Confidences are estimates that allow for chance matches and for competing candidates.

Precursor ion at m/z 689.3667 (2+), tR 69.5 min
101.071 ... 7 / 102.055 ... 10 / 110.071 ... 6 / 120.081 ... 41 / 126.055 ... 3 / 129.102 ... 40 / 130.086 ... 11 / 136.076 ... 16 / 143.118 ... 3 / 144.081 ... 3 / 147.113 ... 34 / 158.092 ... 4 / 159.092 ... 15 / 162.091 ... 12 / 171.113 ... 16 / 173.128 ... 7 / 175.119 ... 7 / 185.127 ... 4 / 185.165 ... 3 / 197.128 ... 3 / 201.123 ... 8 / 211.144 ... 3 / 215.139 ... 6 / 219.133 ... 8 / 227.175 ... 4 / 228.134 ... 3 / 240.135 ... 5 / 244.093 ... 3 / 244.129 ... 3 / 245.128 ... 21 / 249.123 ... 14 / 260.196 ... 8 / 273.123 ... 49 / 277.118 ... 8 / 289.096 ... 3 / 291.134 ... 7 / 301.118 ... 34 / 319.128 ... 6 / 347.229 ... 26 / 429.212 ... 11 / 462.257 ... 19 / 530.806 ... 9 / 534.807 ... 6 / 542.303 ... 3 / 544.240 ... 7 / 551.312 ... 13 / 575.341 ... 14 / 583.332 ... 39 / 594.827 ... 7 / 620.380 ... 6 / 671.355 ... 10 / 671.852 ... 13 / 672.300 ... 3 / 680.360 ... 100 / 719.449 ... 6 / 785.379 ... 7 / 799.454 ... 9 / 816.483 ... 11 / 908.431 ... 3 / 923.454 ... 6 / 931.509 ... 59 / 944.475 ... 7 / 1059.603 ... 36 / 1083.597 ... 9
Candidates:
  (ac)-FEKDQIIDSLK (99%)
PTMs: acetylation on the N-terminus
Calculated mass: 1376.7187 Da
Error: +0.1 ppm
Intensity explained: 62%
Bonds covered: 9 of 10
Measured neutral mass: 1376.719 Da
Ions assigned: 101.071 is immonium Q, 102.055 is immonium E, 120.081 is immonium F, 129.102 is y1-H2O, 130.086 is y1-NH3, 147.113 is y1, 162.091 is a1, 173.128 is int(SL-CO), 201.123 is int(SL), 227.175 is int(II), 244.093 is int(DQ), 244.129 is int(KD), 260.196 is y2, 291.134 is a2, 301.118 is b2-H2O, 319.128 is b2, 347.229 is y3, 429.212 is b3-H2O, 462.257 is y4, 544.240 is b4-H2O, 575.341 is y5, 594.827 is y10 2+, 672.300 is b5-H2O, 680.360 is precursor-H2O 2+, 785.379 is b6-H2O, 799.454 is y7-NH3, 816.483 is y7, 931.509 is y8, 1059.603 is y9

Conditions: Organism: Homo sapiens. Sample conditions: strain: A549; material: cells; treatment: TNF-alpha; extract: FLAG-TNF receptor complex pull-down, in-gel digestion; method: SILAC labelling; fraction: 3. The digesting enzyme was trypsin. Fragmentation | HCD.